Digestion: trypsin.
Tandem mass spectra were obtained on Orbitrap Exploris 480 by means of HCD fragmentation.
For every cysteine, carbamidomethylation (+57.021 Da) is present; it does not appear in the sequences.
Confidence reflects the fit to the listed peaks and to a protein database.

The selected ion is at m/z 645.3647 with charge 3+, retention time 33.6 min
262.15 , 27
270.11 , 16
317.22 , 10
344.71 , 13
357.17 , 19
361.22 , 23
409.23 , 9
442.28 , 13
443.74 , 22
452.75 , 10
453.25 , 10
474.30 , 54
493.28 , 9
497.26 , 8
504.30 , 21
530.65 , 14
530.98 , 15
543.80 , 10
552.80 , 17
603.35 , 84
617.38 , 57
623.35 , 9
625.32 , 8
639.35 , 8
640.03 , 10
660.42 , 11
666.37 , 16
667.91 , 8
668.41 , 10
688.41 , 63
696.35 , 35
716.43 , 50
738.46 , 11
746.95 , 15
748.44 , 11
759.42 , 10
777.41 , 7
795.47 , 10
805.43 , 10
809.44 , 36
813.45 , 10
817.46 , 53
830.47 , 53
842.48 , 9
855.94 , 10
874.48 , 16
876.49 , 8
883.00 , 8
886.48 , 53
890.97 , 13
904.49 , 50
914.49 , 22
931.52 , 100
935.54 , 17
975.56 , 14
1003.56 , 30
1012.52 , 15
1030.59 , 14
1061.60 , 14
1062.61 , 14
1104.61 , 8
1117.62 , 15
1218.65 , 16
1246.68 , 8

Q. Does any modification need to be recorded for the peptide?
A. None to report.

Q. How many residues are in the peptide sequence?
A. Residue count: 17.

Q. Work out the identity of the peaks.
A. y(2) +SR 262.15, y(3) +V 361.22, y(4) +L 474.30, y(5) +E 603.35, y(6) +L 716.43, y(7) +N 830.47, y(8) +T 931.52, y(9) +V 1030.59, y(10) +S 1117.62, b(4) 504.30, b(5) +L 617.38, b(6) +A 688.41, b(6)++ 344.71, b(7) +E 817.46, b(7)++ 409.23, b(8) +S 904.49, b(8)++ 452.75, b(9) +V 1003.56, b(10) +T 1104.61, b(10)++ 552.80, b(11) +N 1218.65, b(12)++ +L 666.37, y(7)-NH3 813.45, y(8)-NH3 914.49, b(8)-H2O 886.48, b(8)-H2O++ 443.74, b(9)-H2O++ 493.28, b(10)-H2O++ 543.80, a(6) 660.42, a(9) 975.56, internal NLE 357.17

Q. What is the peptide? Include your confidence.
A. RLAYLAESVTNLELVSR [firm, 99%]

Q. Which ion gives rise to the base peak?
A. The peak at m/z 931.52 comes from y(8), that is, the last 8 residues (TNLELVSR), charge 1+.

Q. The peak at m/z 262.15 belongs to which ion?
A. You are looking at y(2) at m/z 262.15, which corresponds to the last 2 residues (SR), charge 1+.